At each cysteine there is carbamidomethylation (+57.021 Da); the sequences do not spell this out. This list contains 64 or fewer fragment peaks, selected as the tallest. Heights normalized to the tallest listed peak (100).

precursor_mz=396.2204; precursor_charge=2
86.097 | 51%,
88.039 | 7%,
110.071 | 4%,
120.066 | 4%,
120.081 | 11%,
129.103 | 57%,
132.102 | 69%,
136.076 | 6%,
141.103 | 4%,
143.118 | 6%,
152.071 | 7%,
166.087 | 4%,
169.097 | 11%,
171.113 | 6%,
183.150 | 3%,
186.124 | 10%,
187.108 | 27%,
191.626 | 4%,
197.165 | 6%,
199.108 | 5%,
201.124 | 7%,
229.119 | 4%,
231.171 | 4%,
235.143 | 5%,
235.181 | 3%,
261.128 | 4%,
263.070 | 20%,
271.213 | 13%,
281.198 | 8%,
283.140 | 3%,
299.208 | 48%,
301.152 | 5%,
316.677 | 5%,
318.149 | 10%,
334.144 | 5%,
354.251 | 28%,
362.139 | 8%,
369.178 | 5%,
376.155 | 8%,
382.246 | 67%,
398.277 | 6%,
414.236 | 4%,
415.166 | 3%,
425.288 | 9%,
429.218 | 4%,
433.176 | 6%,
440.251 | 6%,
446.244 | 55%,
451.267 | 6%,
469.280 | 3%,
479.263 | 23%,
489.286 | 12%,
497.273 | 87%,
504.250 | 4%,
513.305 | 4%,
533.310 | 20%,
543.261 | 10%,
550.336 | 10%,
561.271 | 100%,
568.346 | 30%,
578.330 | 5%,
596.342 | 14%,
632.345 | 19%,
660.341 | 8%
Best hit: KGIM[Oxidation]DVL
How sure: 99%
Modified residues: oxidation on M4
Calculated monoisotopic mass: 790.4259 Da
Precursor mass error: +0.5 ppm
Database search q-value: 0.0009
Order not shown by the fragments: K1-G2
Fragment matches: L/I immonium 86.097, D immonium 88.039, y1 132.102, b2-NH3 169.097, b2 186.124, y2 231.171, a3 271.213, b3-H2O 281.198, b3 299.208, internal GIM[Oxidation] 318.149, internal M[Oxidation]DV 362.139, internal IM[Oxidation]D 376.155, b4-CH4SO 382.246, b4-NH3 429.218, internal GIM[Oxidation]D 433.176, b4 446.244, b5-CH4SO 497.273, b5-H2O 543.261, b5 561.271, b6-CH4SO 596.342, a6 632.345, b6 660.341

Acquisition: Sample species: Caenorhabditis elegans. Sample conditions: strain: syp-4::ha(ie29); gfp::cosa-1(meIs8); genotype: HA-tagged SYP-4, GFP-tagged COSA-1; material: meiotic nuclei from germline; time: young adult (48 hours after L1); medium: peptone-enriched nematode growth medium with E. coli OP50; treatment: bait: anti-HA antibody (SYP-4::HA); extract: anti-HA immunoprecipitation, in-gel digestion. Enzyme: chymotrypsin.